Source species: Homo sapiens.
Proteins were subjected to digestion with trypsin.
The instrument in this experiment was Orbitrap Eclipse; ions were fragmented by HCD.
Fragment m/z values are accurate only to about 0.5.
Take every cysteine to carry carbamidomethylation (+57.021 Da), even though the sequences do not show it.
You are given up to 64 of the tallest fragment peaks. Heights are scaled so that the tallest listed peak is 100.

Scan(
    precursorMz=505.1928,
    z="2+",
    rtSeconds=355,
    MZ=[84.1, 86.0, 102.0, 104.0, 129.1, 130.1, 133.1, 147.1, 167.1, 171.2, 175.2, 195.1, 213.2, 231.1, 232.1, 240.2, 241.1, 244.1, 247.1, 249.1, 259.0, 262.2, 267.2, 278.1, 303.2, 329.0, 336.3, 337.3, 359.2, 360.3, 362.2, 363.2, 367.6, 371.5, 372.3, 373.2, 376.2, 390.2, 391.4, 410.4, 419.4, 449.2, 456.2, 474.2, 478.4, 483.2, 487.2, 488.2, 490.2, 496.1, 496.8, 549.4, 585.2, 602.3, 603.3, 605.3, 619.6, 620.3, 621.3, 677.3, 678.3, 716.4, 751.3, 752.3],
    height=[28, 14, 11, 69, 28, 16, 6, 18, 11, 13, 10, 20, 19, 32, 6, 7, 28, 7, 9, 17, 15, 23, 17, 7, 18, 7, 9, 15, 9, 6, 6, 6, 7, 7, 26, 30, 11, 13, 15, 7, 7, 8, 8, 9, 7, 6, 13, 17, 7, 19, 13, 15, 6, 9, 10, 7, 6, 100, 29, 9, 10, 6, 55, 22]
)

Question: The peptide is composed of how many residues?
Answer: The peptide has 8 residues.

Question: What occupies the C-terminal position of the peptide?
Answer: Lysine (K).

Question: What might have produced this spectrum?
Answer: EEMDDQDK (prob. 99%)

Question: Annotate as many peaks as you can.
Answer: y5 620.3, immonium M 104.0, y6 751.3, a2 231.1, y3-NH3 373.2, y5 M+1 621.3, y1-H2O 129.1, b2-H2O 241.1, y2 262.2, y6 M+1 752.3, y1 147.1, b2 259.0, b4-H2O 487.2, b3 or y3 390.2, a1 102.0, y6²⁺ 376.2, y5-H2O or b5-H2O 602.3, a3 362.2

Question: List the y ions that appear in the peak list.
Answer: y1, y2, y5 and y6.